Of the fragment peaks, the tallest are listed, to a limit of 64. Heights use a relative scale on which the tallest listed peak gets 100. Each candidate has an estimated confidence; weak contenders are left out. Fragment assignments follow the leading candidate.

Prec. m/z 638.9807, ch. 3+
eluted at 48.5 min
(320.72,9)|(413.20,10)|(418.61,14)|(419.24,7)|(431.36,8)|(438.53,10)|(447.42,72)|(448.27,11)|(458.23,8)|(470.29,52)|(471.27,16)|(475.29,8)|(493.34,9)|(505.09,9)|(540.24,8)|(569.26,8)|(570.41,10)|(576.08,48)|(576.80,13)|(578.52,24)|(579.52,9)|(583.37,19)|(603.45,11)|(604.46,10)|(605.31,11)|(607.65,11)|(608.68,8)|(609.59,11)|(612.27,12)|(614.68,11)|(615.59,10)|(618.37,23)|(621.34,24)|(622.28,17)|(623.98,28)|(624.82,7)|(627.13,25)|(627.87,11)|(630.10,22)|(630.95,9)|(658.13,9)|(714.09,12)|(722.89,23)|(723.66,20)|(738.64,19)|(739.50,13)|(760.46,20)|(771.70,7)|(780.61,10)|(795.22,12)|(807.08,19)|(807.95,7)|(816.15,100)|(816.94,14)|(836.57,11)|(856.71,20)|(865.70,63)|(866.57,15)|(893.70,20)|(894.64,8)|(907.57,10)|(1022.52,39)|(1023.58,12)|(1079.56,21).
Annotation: y3 = 413.20; y4 = 470.29; y5 = 583.37; y6²⁺ = 320.72; y7 = 739.50; y8 = 836.57; y9 = 893.70; y9²⁺ = 447.42; y10²⁺ = 505.09; y11²⁺ = 578.52; y14²⁺ = 722.89; y15²⁺ = 780.61; y16²⁺ = 816.15; y17²⁺ = 865.70; b7 = 760.46; b8 = 907.57; b9 = 1022.52; b10 = 1079.56; y9 M+1 = 894.64; b9 M+1 = 1023.58
Best candidate: [Carbamidomethyl]-KVADSSDFDGPVGIGHTR
How sure: about even
Close rivals: K[Carbamidomethyl]VADSSDFDGPVGIGHTR, about even
Protein match: Glutamine--fructose-6-phosphate aminotransferase [isomerizing] (glmS, P64227) | Organism: Staphylococcus aureus | Measured neutral mass: 1913.920 Da

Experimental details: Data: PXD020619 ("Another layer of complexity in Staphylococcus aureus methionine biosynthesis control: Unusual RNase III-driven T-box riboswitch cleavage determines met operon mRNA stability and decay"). This one is from Staphylococcus aureus subsp. aureus str. Newman. Conditions of this sample: strain: Newman; material: cells; medium: chemically defined medium without methionine; treatment: methionine addition after methionine deprivation; dose: 10 mM methionine; time: 60 min after methionine addition; method: Orbitrap Elite, label-free. The peptides result from digestion with trypsin. Spectra were acquired by CID fragmentation. Fragment masses are of low resolution, good to about 0.5 m/z.